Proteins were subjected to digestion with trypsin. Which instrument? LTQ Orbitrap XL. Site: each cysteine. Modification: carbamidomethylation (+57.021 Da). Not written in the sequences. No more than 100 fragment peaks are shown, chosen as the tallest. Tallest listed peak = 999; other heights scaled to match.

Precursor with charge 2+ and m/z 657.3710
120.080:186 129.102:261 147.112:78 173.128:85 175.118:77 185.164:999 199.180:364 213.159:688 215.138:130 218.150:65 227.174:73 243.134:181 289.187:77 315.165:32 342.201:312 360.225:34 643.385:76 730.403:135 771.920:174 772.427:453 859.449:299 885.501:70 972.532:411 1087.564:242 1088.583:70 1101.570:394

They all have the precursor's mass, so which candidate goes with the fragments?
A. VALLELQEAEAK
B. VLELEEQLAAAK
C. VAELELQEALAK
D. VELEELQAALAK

The answer is B.

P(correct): 99%
Fragment matches: 129.102 -> y1-H2O; 147.112 -> y1; 185.164 -> a2; 213.159 -> b2; 215.138 -> LE-CO internal; 218.150 -> y2; 243.134 -> LE internal; 289.187 -> y3; 342.201 -> b3; 360.225 -> y4; 730.403 -> y7; 859.449 -> y8; 972.532 -> y9; 1101.570 -> y10